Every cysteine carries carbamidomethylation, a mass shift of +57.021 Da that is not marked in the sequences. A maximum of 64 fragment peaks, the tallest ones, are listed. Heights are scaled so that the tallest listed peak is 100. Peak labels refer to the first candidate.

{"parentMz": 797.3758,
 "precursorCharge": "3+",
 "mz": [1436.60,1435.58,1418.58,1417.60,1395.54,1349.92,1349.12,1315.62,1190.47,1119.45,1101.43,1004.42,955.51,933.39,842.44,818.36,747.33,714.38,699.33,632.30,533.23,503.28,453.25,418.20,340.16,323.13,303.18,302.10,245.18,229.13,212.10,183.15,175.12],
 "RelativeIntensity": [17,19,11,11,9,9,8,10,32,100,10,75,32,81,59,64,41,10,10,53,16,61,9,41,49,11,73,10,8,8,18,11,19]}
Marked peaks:
* 175.12 = y1
* 303.18 = y3
* 418.20 = y4
* 533.23 = y5
* 632.30 = y6
* 747.33 = y7
* 818.36 = y8
* 933.39 = y9
* 1004.42 = y10
* 1119.45 = y11
* 1190.47 = y12
* 1435.58 = y15
* 503.28 = b5
* 714.38 = b7
* 842.44 = b8
* 955.51 = b9
* 229.13 = y2-NH3
* 1101.43 = y11-H2O
* 1417.60 = y15-H2O
* 1418.58 = y15-NH3
* 212.10 = internal PN
* 302.10 = internal DAD
* 340.16 = internal PNQ
Match: KTTTAPNQISGTADADADVDDGAR
Estimated confidence: 99%
Competing matches: none
Molecular formula: C95H156N30O42
Monoisotopic mass: 2389.0993 Da
Precursor error: +2.6 ppm
Residues the ladder does not order: K1-A5, P6-N7, S10-T12, G22-A23

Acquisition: Material from Verticillium dahliae JR2 was analysed. Enzyme used for proteolysis: trypsin. The experiment used Q Exactive HF as its mass spectrometer. Peaks come from MaxQuant's processed lists, in which most multiply charged fragments are given as 1+.